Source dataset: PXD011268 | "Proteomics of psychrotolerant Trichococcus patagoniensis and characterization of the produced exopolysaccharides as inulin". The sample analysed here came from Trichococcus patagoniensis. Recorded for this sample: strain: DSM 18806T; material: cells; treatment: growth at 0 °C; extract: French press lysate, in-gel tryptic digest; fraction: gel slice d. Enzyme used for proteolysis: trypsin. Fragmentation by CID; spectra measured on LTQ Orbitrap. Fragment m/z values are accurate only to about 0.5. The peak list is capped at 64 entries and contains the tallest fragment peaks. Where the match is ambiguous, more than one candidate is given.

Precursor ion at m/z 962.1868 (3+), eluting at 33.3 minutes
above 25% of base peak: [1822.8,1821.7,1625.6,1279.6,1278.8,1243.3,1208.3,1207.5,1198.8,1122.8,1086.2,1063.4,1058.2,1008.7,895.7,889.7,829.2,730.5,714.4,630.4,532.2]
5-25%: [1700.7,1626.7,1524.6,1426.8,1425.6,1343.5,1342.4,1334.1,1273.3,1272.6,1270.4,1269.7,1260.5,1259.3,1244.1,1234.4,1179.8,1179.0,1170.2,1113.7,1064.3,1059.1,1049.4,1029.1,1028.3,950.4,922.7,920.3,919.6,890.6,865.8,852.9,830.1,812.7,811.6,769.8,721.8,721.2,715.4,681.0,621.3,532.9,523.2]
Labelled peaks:
* 532.2 = y9^2
* 630.4 = y11^2
* 681.0 = y12^2
* 714.4 = y6
* 715.4 = y6 13C
* 721.2 = y13-H2O^2
* 730.5 = y13^2
* 829.2 = y7
* 830.1 = y7 13C
* 852.9 = y24^3 or b17-H2O^2
* 865.8 = y15^2
* 895.7 = y25^3
* 922.7 = y16^2
* 1008.7 = y18^2
* 1028.3 = b20^2
* 1058.2 = y19^2
* 1063.4 = y9
* 1064.3 = y9 13C
* 1086.2 = b21^2
* 1122.8 = y20^2
* 1170.2 = y21-H2O^2
* 1179.0 = y21^2
* 1207.5 = y22^2
* 1243.3 = y23^2
* 1259.3 = y11
* 1260.5 = y11 13C
* 1269.7 = y24-H2O^2
* 1272.6 = b24^2
* 1278.8 = y24^2
* 1342.4 = y25^2 or y12-H2O
* 1343.5 = y12-NH3
* 1425.6 = b14
* 1426.8 = b14 13C
* 1524.6 = b15
* 1625.6 = b16
* 1626.7 = b16 13C
* 1821.7 = b18
* 1822.8 = b18 13C
Match: SLQAAGLEVTAIRDVTPVPHN[Deamidated]GC[Carbamidomethyl]RPPK
ID confidence: high, 98%
Other contenders: nothing close
Elemental formula: C124H206N38O39S
Calculated mass: 2883.5025 Da
Explained intensity: 71%
Cleavages seen: 17 of 26
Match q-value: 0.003
Measured neutral mass: 2883.539 Da
Order not shown by the fragments: S1-L2, T10-A11, R13-D14, P17-V18, P19-H20, G22-R24, P25-K27